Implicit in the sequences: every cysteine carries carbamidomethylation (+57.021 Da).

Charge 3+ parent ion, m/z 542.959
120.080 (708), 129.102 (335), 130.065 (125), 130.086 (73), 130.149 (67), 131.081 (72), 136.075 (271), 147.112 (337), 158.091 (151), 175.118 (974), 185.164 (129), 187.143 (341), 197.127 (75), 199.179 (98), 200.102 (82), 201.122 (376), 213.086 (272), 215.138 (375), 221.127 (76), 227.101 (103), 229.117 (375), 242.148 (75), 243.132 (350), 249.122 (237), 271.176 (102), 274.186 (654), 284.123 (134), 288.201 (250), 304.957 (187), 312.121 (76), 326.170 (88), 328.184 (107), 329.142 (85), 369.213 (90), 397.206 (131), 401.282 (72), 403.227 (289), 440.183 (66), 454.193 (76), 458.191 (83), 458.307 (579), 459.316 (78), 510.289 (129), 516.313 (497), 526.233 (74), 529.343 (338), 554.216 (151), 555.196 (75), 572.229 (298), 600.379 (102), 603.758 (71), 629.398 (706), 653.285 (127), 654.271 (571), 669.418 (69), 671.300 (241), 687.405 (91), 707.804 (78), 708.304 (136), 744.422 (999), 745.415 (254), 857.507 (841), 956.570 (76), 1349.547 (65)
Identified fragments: 175.12 is y1, 274.19 is y2, 403.23 is y3, 516.31 is y4, 629.40 is y5, 744.42 is y6, 857.51 is y7, 956.57 is y8, 200.10 is b2, 329.14 is b3, 458.19 is b4, 572.23 is b5, 671.30 is b6, 158.09 is y1-NH3, 312.12 is b3-NH3, 440.18 is b4-H2O, 554.22 is b5-H2O, 555.20 is b5-NH3, 653.29 is b6-H2O, 654.27 is b6-NH3, 201.12 is internal-ID-CO, 215.14 is internal-LE-CO, 229.12 is internal-ID, 243.13 is internal-LE, 328.18 is internal-VID
Peptide: QAEENVVIDILEVR [very high]
PTMs: none
Molecular formula: C70H119N19O25
Explained intensity: 57%
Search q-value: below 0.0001
Protein's organism: Mus musculus
Residues whose order the peaks leave open: Q1-A2

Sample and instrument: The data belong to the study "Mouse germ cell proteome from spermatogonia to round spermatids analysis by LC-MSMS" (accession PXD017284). The material is from Mus musculus. Conditions of this sample: material: male germ cells; fraction: fraction 1. The digestion used trypsin. Peptides were fragmented with HCD and the spectra were recorded on Q Exactive HF.